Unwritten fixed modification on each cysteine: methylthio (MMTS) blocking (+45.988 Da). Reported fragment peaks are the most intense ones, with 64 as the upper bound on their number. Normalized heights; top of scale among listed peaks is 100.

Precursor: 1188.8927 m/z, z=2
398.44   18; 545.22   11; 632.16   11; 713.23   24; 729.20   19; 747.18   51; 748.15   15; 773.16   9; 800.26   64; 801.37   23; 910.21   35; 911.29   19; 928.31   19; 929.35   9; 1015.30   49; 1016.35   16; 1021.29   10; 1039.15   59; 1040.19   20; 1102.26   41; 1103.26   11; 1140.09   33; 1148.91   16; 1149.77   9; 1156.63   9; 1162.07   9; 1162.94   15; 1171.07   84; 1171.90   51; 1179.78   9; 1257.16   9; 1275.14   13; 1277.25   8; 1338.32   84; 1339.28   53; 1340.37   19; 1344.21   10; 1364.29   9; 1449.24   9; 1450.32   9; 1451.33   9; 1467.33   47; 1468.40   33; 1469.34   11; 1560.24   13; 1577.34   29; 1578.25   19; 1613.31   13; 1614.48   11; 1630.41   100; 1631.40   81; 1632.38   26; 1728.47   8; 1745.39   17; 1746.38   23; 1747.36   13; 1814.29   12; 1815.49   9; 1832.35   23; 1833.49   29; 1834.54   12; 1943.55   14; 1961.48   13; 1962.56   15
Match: HECESDYECSSSQSCQNFR (very strong, 99%)
Modified residues: only the fixed ones
Molecular formula: C90H133N27O37S6
Theoretical neutral mass: 2375.7680 Da
Error: +1.2 ppm
Explained intensity: 75%
Bonds covered: 11 of 18
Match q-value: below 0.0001
Protein match: EGF-like domain-containing protein (BEMITA_LOCUS4861, A0A9P0C472)
Residues: 188-206
Species: Bemisia tabaci
Ions assigned: 545.22: b_4, 632.16: b_5, 713.23: y_5, 729.20: b_6-H2O, 747.18: b_6, 748.15: b_6 isotope, 800.26: y_6, 801.37: y_6 isotope, 910.21: b_7, 911.29: b_7 isotope, 928.31: y_7, 929.35: y_7 isotope, 1015.30: y_8, 1016.35: y_8 isotope, 1021.29: b_8-H2O, 1039.15: b_8, 1040.19: b_8 isotope, 1102.26: y_9, 1103.26: y_9 isotope, 1179.78: prec-H2O^2+, 1257.16: b_10-H2O, 1275.14: b_10, 1338.32: y_11, 1339.28: y_11 isotope, 1344.21: b_11-H2O, 1449.24: b_12, 1450.32: y_12-NH3, 1451.33: y_12-NH3 isotope, 1467.33: y_12, 1468.40: y_12 isotope, 1560.24: b_13-NH3, 1577.34: b_13, 1578.25: b_13 isotope, 1630.41: y_13, 1631.40: y_13 isotope, 1728.47: y_14-NH3, 1745.39: y_14, 1746.38: y_14 isotope, 1832.35: y_15, 1833.49: y_15 isotope, 1943.55: y_16-H2O, 1961.48: y_16, 1962.56: y_16 isotope

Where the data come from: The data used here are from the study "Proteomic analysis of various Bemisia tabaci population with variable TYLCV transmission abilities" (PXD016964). In terms of species, the sample is from Bemisia tabaci. Sample conditions: material: whole adult insects; medium: cotton seedlings. Enzymatic digestion was performed using trypsin. MS/MS acquired on LTQ Orbitrap Velos. Low-resolution MS/MS; allow 0.5 m/z on fragment masses.